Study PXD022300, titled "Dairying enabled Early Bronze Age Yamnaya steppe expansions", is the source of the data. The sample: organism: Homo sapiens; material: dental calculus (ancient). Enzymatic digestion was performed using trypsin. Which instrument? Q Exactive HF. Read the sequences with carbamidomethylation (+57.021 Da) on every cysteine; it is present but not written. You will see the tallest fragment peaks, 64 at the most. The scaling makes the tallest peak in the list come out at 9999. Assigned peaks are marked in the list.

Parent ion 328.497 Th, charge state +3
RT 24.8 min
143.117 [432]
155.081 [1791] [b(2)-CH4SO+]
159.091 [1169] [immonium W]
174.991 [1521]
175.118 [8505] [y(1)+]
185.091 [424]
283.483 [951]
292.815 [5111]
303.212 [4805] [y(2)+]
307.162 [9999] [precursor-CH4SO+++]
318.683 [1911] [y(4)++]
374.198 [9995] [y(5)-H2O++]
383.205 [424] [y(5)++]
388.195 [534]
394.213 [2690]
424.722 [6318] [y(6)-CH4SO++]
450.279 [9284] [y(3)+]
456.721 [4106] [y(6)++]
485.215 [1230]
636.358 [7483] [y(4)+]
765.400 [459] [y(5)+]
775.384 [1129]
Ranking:
1) AM[+15.9949]EWFKR [99%]
Molecular formula: C45H66N12O11S; Calculated monoisotopic mass: 982.4695 Da; Matched intensity: 83%; Backbone bonds with an ion: 6 of 6